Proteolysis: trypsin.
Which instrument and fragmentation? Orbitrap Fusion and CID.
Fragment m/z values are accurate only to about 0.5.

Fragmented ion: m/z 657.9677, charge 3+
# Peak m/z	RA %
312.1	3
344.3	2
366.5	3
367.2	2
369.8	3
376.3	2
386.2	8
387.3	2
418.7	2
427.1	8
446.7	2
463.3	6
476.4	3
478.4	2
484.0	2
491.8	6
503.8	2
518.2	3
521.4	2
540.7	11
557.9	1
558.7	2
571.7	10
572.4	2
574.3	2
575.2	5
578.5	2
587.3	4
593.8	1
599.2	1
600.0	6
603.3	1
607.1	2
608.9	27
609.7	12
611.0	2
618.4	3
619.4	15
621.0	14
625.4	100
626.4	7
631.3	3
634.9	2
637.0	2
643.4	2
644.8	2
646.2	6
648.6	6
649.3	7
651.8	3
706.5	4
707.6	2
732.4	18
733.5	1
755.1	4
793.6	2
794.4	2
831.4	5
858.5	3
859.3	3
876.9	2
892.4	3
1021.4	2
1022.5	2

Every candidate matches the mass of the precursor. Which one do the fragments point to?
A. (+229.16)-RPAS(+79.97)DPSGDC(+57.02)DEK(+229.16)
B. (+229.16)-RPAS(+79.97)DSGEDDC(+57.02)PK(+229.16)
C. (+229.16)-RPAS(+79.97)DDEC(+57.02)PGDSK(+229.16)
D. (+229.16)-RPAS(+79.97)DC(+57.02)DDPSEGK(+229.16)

Final answer: C, (+229.16)-RPAS(+79.97)DDEC(+57.02)PGDSK(+229.16). Matches among the b and y ions: 6 for A, 5 for B, 17 for C and 6 for D.

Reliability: high
Fragment assignments:
- 463.3: y2
- 732.4: y5
- 892.4: y6
- 1021.4: y7
- 386.2: b1
- 476.4: b6^2
- 540.7: b7^2
- 621.0: b8^2
- 369.8: b5-H3PO4^2
- 427.1: b6-H3PO4^2
- 491.8: b7-H3PO4^2
- 571.7: b8-H3PO4^2
- 706.5: b11-H3PO4^2
- 625.4: parent-H3PO4^3
- 387.3: b1 isotope
- 733.5: y5 isotope
- 1022.5: y7 isotope